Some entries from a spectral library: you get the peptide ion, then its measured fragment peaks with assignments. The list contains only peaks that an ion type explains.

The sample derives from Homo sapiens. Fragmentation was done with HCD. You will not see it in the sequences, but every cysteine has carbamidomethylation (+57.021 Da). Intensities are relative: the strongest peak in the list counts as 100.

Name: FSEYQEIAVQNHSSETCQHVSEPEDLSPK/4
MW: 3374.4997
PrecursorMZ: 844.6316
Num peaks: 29
235.107 48 b2
244.165 94 y2
314.170 92 y3-NH3
331.196 27 y3
346.139 90 b3-H2O
364.148 55 b3
403.158 15 int EYQ-H2O
413.237 36 int EIAV
421.171 25 int EYQ
444.280 48 y4
619.307 14 y11^2
785.406 48 y7
803.356 32 y21^3
827.034 36 y22^3
864.735 27 y23^3
897.397 13 b7
907.748 16 y24^3
908.086 40 y24^3 isotope
950.426 15 y25^3
965.422 14 y17^2
1001.478 100 y9
1004.794 40 y26^3
1033.951 13 y18^2
1034.449 30 y18^2 isotope
1047.803 14 y27^3
1077.142 30 b28^3
1090.975 26 y19^2
1100.547 37 y10
1240.052 32 y22^2
Estimated confidence: 99%

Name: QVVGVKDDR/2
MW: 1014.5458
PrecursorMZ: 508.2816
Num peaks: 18
158.093 5 y1-NH3
175.120 73 y1
200.140 2 a2
211.108 15 b2-NH3
228.135 17 b2
273.119 5 y2-NH3
290.147 100 y2
327.203 2 b3
388.149 3 y3-NH3
394.718 2 y7^2
405.174 17 y3
515.255 2 y4-H2O
533.271 9 y4
632.344 3 y5
689.358 29 y6
771.413 2 y7-NH3
788.436 13 y7
887.491 10 y8
Estimated confidence: 99%

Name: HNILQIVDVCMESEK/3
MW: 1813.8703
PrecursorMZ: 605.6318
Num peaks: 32
129.102 30 y1-H2O
130.086 6 y1-NH3
133.043 5 C(cam) immonium
147.112 12 y1
187.107 17 int VD-CO
189.086 6 int ES-CO
215.102 12 int VD
217.081 14 int ES
228.133 11 int NI
239.642 15 b4^2
252.108 38 b2
292.077 5 int CM
303.671 24 b5^2
347.180 20 b3-H2O
363.186 31 y3
365.192 55 b3
375.133 9 int DVC
421.119 15 int CME
450.284 5 a4
474.217 6 y4-H2O
478.277 57 b4
492.231 19 y4
589.313 13 b5-NH3
623.270 29 y5
691.424 11 a6
702.396 10 b6-NH3
719.419 80 b6
783.298 70 y6
882.366 35 y7
933.508 24 b8
997.393 100 y8
1096.455 29 y9
Estimated confidence: 99%